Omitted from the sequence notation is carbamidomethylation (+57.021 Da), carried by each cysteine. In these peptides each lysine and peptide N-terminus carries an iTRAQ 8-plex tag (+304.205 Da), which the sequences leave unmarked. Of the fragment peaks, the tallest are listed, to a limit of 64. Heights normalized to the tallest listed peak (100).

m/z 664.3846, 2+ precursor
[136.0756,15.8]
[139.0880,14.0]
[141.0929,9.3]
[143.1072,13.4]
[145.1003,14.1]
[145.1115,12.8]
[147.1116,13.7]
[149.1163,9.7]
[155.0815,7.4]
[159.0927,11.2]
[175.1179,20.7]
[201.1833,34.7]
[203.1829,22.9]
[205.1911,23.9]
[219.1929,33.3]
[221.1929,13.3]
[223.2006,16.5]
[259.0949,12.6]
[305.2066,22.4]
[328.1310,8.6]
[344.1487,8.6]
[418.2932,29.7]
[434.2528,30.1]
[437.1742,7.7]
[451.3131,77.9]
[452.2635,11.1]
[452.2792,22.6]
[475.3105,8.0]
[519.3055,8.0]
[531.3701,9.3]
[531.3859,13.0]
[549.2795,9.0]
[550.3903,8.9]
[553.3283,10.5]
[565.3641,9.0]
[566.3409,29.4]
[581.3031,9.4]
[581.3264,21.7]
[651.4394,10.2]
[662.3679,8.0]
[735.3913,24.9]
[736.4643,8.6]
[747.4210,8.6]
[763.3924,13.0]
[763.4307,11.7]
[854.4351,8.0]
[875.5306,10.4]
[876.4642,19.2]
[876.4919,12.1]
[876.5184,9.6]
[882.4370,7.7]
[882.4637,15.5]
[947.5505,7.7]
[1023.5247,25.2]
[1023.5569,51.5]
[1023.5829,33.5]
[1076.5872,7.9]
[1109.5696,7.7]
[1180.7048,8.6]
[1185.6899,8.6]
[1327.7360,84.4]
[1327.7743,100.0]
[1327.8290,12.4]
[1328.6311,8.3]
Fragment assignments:
parent: 1327.7743
b(1): 452.2792
y(1): 175.1179
y(7): 876.4919
y(4): 549.2795
b(2): 565.3641
y(5): 662.3679
Sequence: FITILCTR (confidence 0.90)
Mods: only the fixed ones
Molecular formula: C53[13C]7H102N15[15N]O15S
Error: -6.8 ppm
Protein match: Annexin (LOC101087010, A0ABI7WPZ0)
Position in protein: 201-208
Protein's organism: Felis catus
Residues the ladder does not order: L5-T7

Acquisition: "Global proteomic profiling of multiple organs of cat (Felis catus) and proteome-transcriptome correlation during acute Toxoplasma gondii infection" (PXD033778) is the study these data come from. This sample is of Felis catus origin. Sample details: time: 7 days post-infection. The peptides come from proteins digested with trypsin. Acquisition was done on TripleTOF 5600.